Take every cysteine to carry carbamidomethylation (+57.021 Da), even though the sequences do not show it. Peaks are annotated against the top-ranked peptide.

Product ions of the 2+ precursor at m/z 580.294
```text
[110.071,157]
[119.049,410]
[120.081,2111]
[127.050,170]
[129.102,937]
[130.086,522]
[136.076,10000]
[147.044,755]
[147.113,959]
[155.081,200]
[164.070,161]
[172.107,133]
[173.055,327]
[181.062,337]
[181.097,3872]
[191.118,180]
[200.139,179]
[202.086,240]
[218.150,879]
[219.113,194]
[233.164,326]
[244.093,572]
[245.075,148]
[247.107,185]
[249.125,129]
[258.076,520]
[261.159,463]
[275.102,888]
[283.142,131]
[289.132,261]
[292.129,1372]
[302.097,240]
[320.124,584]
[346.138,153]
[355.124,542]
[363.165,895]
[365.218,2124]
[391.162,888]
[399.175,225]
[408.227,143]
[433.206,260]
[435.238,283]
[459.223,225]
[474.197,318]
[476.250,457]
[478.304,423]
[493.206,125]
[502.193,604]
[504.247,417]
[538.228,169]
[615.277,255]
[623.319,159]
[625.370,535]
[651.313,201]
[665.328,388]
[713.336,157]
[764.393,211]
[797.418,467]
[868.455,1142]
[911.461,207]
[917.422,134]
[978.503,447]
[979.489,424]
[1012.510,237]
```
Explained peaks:
- y1 +K, 147.113
- y2 +A, 218.150
- y3 +F, 365.218
- y4 +I, 478.304
- y5 +F, 625.370
- y7 +GD, 797.418
- y8 +A, 868.455
- b2 +YQ, 292.129
- b3 +A, 363.165
- y1-H2O, 129.102
- y1-NH3, 130.086
- y2-H2O, 200.139
- y9-H2O, 978.503
- y9-NH3, 979.489
- b2-NH3, 275.102
- b3-NH3, 346.138
- internal GD, 173.055
- internal FA-CO, 191.118
- internal FA, 219.113
- internal FI-CO, 233.164
- internal AGD, 244.093
- internal FI, 261.159
- internal GDF, 320.124
- internal AGDF, 391.162
- internal FIF, 408.227
- internal GDFI, 433.206
- imm F, 120.081
- imm Y, 136.076
Putative IDs:
  YQAGDFIFAK - 0.99
Modified residues: none
Bond coverage: 7 of 9
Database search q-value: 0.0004
Specificity: one end was not made by the enzyme
Order not shown by the fragments: Y1-Q2, G4-D5

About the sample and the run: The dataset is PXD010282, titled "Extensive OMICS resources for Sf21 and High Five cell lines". Species in the dataset: Spodoptera frugiperda and Trichoplusia ni. Sample details: strain: Sf21; material: cells; extract: tryptic peptides, high pH reversed-phase prefractionated; method: MaxQuant Andromeda peak list, HCD FTMS. The digest was prepared with trypsin. The peak lists were processed by MaxQuant, which moves fragments of known charge to their 1+ m/z.